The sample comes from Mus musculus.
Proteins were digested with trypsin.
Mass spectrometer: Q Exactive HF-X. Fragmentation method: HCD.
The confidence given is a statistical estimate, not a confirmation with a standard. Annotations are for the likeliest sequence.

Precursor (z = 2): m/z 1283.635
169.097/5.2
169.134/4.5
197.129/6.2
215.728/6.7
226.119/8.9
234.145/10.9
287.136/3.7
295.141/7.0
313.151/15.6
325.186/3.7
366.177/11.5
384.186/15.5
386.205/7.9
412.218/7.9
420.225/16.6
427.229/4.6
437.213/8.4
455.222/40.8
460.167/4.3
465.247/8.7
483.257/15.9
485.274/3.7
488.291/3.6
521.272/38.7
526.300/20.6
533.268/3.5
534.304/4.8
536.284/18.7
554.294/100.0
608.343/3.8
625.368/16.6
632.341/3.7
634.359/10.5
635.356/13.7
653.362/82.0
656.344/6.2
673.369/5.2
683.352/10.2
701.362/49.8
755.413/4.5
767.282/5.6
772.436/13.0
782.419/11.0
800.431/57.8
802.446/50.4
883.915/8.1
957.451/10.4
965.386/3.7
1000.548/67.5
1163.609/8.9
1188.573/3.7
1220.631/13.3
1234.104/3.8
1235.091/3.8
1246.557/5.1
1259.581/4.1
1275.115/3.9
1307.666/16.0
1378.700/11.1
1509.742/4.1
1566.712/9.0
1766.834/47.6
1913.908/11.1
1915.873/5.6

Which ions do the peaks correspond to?
234.145 (y2), 420.225 (y3), 521.272 (y4), 634.359 (y5), 802.446 (y7), 1000.548 (y9), 1163.609 (y10), 1220.631 (y11), 1307.666 (y12), 1378.700 (y13), 1509.742 (y14), 1766.834 (y16), 883.915 (y16^2), 1913.908 (y17), 957.451 (y17^2), 1234.104 (y24^2), 197.129 (b2), 325.186 (b4), 412.218 (b5), 483.257 (b6), 554.294 (b7), 653.362 (b8), 800.431 (b9), 1566.712 (b16), 465.247 (b6-18), 536.284 (b7-18), 635.356 (b8-18), 782.419 (b9-18), 169.134 (a2), 526.300 (a7), 625.368 (a8), 772.436 (a9), 1275.115 (parent-17^2), 169.097 (internal-PA), 226.119 (internal-PAG), 287.136 (internal-AGSA), 313.151 (internal-PAGS), 384.186 (internal-PAGSA), 455.222 (internal-PAGSAA), 460.167 (internal-PC[+57.0215]MA), 656.344 (internal-PAITWS)

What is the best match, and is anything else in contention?
VPAGSAAVFPC[+57.0215]MASGYPTPAITWSK, 0.99

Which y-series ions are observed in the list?
y2, y3, y4, y5, y7, y9, y10, y11, y12, y13, y14, y16, y17 and y24.

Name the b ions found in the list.
b2, b4, b5, b6, b7, b8, b9 and b16.

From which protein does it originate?
Basement membrane-specific heparan sulfate proteoglycan core protein (Hspg2, Q05793), residues 2907 to 2931.